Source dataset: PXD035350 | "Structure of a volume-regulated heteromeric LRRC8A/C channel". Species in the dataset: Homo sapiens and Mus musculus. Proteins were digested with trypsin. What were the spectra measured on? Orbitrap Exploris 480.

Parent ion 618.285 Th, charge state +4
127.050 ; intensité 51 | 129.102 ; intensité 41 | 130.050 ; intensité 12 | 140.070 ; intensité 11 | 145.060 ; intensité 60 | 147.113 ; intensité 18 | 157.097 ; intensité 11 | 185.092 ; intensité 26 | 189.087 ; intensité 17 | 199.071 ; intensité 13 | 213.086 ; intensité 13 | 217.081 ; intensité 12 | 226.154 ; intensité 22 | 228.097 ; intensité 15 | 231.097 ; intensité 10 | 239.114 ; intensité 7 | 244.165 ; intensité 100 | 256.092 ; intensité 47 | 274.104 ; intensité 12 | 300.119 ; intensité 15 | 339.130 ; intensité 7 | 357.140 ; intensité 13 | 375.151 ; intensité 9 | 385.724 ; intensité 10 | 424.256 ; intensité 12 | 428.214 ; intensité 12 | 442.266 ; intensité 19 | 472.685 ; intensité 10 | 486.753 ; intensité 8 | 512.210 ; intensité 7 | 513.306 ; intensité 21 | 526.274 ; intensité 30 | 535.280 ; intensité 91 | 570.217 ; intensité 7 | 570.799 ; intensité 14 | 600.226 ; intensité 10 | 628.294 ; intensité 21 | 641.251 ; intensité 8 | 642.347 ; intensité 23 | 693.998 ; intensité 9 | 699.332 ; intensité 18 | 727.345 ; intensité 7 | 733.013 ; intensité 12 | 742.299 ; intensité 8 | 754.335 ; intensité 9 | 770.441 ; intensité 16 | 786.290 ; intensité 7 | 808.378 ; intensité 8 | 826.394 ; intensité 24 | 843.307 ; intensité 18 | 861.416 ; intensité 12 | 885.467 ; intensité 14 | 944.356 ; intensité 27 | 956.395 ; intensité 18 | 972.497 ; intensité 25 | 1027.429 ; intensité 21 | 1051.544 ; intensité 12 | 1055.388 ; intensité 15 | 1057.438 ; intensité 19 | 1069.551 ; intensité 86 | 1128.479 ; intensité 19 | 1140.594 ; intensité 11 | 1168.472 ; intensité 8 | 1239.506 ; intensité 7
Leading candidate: GSETGSETHESDLAPSDKEAPTPK 99%
PTMs: none
Calculated mass: 2469.1143 Da
Intensity explained: 76%
Cleavages seen: 14 of 23
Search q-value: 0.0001
Taxon: Homo sapiens
Neutral mass: 2469.111 Da
Order taken from the database: G1-S2, G5-T8, H9-L13, P21-T22
Peak labels:
b2-18	127.050
y1-18	129.102
b2	145.060
y1	147.113
int PS-28	157.097
int PS	185.092
int SE-28	189.087
int SE-18	199.071
int ET-18	213.086
int SE	217.081
y2-18	226.154
int ET	231.097
int TH	239.114
y2	244.165
b3-18	256.092
b3	274.104
int PSD	300.119
b4-18	357.140
b4	375.151
y7^2	385.724
y4-18	424.256
int PSDK	428.214
y4	442.266
y9^2	486.753
y5	513.306
y10-18^2	526.274
y10^2	535.280
y11^2	570.799
b12-18^2	600.226
int PSDKEA	628.294
y6	642.347
y20^3	699.332
y21^3	733.013
y7	770.441
y16^2	861.416
y8	885.467
y9	972.497
y10-18	1051.544
y10	1069.551
y11	1140.594